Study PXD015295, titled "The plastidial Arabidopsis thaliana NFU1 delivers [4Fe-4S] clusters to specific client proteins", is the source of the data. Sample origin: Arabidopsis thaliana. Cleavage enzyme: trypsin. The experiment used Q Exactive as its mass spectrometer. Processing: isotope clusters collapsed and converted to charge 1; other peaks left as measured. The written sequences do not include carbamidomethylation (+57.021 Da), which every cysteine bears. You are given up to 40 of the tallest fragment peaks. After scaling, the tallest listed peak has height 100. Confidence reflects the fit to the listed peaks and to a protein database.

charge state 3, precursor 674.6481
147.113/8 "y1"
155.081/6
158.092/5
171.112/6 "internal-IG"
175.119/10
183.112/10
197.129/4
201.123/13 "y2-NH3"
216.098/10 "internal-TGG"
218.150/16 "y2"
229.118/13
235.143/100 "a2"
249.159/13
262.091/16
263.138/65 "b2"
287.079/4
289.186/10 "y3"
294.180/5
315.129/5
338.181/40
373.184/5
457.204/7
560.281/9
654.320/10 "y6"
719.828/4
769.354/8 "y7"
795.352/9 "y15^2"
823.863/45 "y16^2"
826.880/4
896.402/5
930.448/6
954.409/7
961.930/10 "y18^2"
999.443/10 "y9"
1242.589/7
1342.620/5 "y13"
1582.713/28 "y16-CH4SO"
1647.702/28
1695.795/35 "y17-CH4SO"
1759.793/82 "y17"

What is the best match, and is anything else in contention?
1) VYIGSCTGGKTEDFM(+15.99)AAAK (99%)